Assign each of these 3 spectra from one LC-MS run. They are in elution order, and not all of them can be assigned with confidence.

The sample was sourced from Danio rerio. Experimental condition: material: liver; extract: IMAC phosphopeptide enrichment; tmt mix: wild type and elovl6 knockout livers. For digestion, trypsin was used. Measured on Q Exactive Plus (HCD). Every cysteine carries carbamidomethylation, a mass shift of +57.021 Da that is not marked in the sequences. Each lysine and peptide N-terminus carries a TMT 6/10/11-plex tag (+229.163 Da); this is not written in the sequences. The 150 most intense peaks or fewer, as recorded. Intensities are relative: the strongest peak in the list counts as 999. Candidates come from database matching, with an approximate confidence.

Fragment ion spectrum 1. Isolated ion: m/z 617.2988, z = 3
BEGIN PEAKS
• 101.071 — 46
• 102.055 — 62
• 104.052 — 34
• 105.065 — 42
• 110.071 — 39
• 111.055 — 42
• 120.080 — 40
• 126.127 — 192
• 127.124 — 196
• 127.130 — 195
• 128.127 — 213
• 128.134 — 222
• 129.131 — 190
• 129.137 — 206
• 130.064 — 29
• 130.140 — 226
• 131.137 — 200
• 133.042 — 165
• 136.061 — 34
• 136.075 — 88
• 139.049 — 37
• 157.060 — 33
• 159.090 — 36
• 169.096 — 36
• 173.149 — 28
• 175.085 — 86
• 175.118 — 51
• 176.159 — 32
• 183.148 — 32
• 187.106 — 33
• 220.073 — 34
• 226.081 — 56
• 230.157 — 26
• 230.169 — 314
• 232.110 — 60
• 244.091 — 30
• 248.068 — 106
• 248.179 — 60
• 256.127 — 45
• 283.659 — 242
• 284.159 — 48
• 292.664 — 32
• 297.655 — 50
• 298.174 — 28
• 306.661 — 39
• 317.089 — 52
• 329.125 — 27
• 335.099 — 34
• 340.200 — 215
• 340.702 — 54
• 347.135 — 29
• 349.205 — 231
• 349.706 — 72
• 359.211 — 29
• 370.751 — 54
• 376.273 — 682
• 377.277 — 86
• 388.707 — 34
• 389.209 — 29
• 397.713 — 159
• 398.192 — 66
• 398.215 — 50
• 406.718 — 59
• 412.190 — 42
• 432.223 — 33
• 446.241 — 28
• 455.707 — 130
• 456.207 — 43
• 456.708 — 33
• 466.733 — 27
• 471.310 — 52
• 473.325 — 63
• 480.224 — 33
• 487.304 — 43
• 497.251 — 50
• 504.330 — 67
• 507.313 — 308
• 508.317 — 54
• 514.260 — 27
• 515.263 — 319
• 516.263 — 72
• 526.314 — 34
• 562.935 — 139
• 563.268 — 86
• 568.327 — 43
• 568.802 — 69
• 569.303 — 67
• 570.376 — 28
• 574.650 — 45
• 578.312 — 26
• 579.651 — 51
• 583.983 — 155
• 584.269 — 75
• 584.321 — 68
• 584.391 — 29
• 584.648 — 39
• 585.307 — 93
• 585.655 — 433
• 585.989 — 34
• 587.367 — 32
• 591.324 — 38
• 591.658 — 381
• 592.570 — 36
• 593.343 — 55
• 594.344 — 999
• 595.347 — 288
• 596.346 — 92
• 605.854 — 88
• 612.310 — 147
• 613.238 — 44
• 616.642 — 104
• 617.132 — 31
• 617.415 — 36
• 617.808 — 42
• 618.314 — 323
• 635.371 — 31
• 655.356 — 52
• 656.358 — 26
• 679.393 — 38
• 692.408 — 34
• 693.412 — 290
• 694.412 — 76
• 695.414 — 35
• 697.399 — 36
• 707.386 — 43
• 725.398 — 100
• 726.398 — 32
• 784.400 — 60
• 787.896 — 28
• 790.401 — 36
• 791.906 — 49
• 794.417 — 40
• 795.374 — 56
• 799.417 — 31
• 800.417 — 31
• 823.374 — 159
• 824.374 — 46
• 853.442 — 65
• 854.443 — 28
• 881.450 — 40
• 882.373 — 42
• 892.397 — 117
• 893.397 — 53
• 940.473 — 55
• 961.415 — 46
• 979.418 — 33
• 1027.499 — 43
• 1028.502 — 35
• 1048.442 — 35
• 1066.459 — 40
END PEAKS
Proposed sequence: ESS(ph)PLSSCVSMK
Match confidence: 0.75
Also possible: ES(ph)SPLSSCVSMK (prob. 0.25)
Same sequence; the site is what is uncertain.
Protein's organism: Danio rerio
Matched peaks for the first candidate: [(102.06, "imm E"), (104.05, "imm M"), (126.13, "tag reporter"), (127.12, "tag reporter"), (127.13, "tag reporter"), (128.13, "tag reporter"), (128.13, "tag reporter"), (129.13, "tag reporter"), (129.14, "tag reporter"), (130.14, "tag reporter"), (131.14, "tag reporter"), (133.04, "imm C(cam)"), (230.17, "cleaved tag"), (298.17, "internal-PLS"), (317.09, "internal-SSC-H2O"), (329.13, "internal-SCV-H2O"), (335.10, "internal-SSC"), (347.14, "internal-SCV"), (359.21, "b1"), (376.27, "y1"), (377.28, "y1 13C"), (446.24, "b2"), (507.31, "y2"), (508.32, "y2 13C"), (514.26, "y7^2+"), (515.26, "b3-H3PO4"), (516.26, "b3-H3PO4 13C"), (594.34, "y3"), (595.35, "y3 13C"), (596.35, "y3 13C2"), (612.31, "b4-H3PO4"), (613.24, "b3"), (693.41, "y4"), (694.41, "y4 13C"), (695.41, "y4 13C2"), (725.40, "b5-H3PO4"), (726.40, "b5-H3PO4 13C"), (795.37, "a5"), (823.37, "b5"), (824.37, "b5 13C"), (853.44, "y5"), (854.44, "y5 13C"), (892.40, "b6-H2O"), (893.40, "b6-H2O 13C"), (940.47, "y6"), (979.42, "b7-H2O"), (1027.50, "y7"), (1028.50, "y7 13C")]

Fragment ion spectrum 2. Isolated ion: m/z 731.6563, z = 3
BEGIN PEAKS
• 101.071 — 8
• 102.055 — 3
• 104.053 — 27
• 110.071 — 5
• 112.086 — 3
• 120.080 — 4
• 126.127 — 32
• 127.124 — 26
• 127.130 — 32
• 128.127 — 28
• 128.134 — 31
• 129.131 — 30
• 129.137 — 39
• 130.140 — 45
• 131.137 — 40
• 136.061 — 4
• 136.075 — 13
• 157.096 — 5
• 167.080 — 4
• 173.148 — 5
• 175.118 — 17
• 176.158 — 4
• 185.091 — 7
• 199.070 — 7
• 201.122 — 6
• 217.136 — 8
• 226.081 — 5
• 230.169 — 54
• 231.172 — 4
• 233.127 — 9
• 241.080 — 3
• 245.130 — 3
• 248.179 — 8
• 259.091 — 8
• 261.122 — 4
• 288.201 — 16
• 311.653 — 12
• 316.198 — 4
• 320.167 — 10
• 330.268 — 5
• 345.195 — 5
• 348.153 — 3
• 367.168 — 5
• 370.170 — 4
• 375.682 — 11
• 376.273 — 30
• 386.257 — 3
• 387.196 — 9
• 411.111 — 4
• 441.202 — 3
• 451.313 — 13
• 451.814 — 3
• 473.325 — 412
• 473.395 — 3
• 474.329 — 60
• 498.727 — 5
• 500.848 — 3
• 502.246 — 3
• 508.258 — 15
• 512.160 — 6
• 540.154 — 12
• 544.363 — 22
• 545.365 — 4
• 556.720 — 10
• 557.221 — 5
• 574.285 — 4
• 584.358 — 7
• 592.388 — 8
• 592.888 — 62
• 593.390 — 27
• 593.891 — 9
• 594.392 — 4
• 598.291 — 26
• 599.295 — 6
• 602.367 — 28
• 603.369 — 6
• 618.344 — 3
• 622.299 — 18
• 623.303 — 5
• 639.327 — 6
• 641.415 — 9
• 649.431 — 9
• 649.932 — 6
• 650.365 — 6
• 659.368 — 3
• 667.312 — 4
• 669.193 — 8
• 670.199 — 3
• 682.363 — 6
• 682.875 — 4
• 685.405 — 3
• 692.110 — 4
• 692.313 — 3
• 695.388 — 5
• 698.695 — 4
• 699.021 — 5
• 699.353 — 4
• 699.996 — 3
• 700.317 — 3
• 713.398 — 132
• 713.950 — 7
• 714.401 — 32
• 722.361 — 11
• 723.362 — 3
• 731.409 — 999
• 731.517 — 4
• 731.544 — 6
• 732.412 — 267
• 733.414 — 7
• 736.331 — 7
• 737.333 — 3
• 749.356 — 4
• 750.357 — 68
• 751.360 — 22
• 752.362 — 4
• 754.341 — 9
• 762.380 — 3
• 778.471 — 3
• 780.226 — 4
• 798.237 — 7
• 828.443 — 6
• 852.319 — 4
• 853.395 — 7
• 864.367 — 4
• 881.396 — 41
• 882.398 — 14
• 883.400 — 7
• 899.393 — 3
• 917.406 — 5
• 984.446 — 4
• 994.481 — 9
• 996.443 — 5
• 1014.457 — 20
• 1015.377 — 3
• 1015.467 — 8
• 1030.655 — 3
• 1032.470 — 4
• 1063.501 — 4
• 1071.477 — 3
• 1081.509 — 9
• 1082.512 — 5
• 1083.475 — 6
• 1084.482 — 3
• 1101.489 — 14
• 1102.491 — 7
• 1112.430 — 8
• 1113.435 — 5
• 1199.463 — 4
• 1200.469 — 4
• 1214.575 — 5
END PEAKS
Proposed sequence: DYNQMISPYSS(ph)PNPDR
Match confidence: 0.90
Also possible: DYNQMISPYS(ph)SPNPDR (prob. 0.05)
Same sequence; the site is what is uncertain.
PTMs: phosphorylation on S11 | Calculated mass: 2191.9448 Da | Protein's organism: Danio rerio
Matched peaks for the first candidate: [(101.07, "imm Q"), (104.05, "imm M"), (112.09, "imm R-NH3"), (126.13, "tag reporter"), (127.12, "tag reporter"), (127.13, "tag reporter"), (128.13, "tag reporter"), (128.13, "tag reporter"), (129.13, "tag reporter"), (129.14, "tag reporter"), (130.14, "tag reporter"), (131.14, "tag reporter"), (136.08, "imm Y"), (175.12, "y1"), (230.17, "cleaved tag"), (231.17, "cleaved tag 13C"), (345.20, "b1"), (348.15, "internal-SPY"), (370.17, "y3-NH3"), (387.20, "y3"), (508.26, "b2"), (556.72, "y9^2+"), (557.22, "y9^2+ 13C"), (598.29, "y5"), (599.30, "y5 13C"), (622.30, "b3"), (623.30, "b3 13C"), (667.31, "y6-H3PO4"), (722.36, "a4"), (723.36, "a4 13C"), (750.36, "b4"), (751.36, "b4 13C"), (752.36, "b4 13C2"), (754.34, "y7-H3PO4"), (852.32, "y7"), (864.37, "b5-NH3"), (881.40, "b5"), (882.40, "b5 13C"), (883.40, "b5 13C2"), (917.41, "y8-H3PO4"), (994.48, "b6"), (1014.46, "y9-H3PO4"), (1015.38, "y8"), (1015.47, "y9-H3PO4 13C"), (1063.50, "b7-H2O"), (1081.51, "b7"), (1082.51, "b7 13C"), (1101.49, "y10-H3PO4"), (1102.49, "y10-H3PO4 13C"), (1112.43, "y9"), (1113.44, "y9 13C"), (1199.46, "y10"), (1200.47, "y10 13C"), (1214.58, "y11-H3PO4")]

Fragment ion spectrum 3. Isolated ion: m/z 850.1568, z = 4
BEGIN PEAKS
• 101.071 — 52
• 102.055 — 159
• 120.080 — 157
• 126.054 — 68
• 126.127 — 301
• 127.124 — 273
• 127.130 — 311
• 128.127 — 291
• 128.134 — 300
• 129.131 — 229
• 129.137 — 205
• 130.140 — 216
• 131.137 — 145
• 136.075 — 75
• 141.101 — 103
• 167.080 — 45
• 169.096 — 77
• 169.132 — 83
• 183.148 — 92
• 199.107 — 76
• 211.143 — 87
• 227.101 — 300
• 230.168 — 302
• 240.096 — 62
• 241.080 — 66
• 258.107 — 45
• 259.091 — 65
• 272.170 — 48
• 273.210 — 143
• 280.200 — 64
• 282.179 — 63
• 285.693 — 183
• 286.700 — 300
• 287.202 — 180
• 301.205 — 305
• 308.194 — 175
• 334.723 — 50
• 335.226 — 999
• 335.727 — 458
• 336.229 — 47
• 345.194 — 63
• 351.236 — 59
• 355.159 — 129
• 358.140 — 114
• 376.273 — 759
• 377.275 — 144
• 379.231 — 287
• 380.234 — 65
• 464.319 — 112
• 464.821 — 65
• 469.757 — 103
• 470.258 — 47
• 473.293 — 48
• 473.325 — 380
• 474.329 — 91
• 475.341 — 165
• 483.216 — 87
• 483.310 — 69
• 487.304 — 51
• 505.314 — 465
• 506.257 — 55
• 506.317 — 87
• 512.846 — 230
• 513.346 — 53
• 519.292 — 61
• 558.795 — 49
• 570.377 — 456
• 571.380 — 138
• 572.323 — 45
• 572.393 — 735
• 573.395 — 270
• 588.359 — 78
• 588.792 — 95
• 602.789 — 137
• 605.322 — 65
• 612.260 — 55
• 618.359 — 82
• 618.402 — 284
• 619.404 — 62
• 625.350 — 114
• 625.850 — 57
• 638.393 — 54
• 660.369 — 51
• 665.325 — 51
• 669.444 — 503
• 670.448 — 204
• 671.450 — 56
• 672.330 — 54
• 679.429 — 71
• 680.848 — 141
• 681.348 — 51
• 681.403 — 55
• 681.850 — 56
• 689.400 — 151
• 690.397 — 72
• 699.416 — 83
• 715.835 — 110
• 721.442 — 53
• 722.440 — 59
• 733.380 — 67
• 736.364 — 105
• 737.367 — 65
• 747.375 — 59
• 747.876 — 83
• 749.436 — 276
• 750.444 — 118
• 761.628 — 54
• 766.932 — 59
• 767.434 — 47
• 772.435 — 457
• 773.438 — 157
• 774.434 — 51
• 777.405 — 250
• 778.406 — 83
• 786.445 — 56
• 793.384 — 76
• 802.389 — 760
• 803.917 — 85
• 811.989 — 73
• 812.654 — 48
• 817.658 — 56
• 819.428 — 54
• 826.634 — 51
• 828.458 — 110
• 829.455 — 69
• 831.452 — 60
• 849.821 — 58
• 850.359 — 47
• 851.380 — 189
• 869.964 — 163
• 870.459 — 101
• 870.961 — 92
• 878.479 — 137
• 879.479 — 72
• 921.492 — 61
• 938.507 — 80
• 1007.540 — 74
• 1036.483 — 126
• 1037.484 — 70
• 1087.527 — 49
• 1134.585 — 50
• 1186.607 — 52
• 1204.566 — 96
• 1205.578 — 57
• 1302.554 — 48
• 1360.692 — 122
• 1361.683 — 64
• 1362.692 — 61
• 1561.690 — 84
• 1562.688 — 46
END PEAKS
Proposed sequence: TSTVAT(ph)PS(ph)PAPEMPPLAPEQQEMIEK
Match confidence: 0.99
PTMs: phosphorylation on T6 and phosphorylation on S8 | Calculated mass: 3396.6041 Da | Protein's organism: Danio rerio
Matched peaks: [(101.07, "imm Q"), (102.06, "imm E"), (126.13, "tag reporter"), (127.12, "tag reporter"), (127.13, "tag reporter"), (128.13, "tag reporter"), (128.13, "tag reporter"), (129.13, "tag reporter"), (129.14, "tag reporter"), (130.14, "tag reporter"), (131.14, "tag reporter"), (230.17, "cleaved tag"), (282.18, "internal-PLA"), (308.19, "internal-PPL"), (355.16, "internal-PEQ"), (358.14, "internal-PEM"), (376.27, "y1"), (377.28, "y1 13C"), (379.23, "internal-PPLA"), (380.23, "internal-PPLA 13C"), (483.22, "internal-PEQQ"), (487.30, "y2-H2O"), (505.31, "y2"), (506.32, "y2 13C"), (519.29, "b3"), (558.80, "y7-H2O^2+"), (605.32, "internal-PPLAPE"), (612.26, "internal-PEQQE"), (618.36, "b4"), (618.40, "y3"), (619.40, "y3 13C"), (665.33, "internal-PEMPPL"), (672.33, "y9-NH3^2+"), (680.85, "y9^2+"), (681.35, "y9^2+ 13C"), (681.85, "y9^2+ 13C2"), (689.40, "b5"), (690.40, "b5 13C"), (749.44, "y4"), (750.44, "y4 13C"), (772.44, "b6-H3PO4"), (773.44, "b6-H3PO4 13C"), (869.96, "y13^2+"), (870.46, "y13^2+ 13C"), (870.96, "y13^2+ 13C2"), (878.48, "y5"), (879.48, "y5 13C"), (1036.48, "b8-H3PO4"), (1037.48, "b8-H3PO4 13C"), (1134.59, "y7"), (1204.57, "b10-H3PO4"), (1205.58, "b10-H3PO4 13C"), (1302.55, "b10"), (1360.69, "y9"), (1361.68, "y9 13C"), (1362.69, "y9 13C2"), (1561.69, "b13-H3PO4"), (1562.69, "b13-H3PO4 13C")]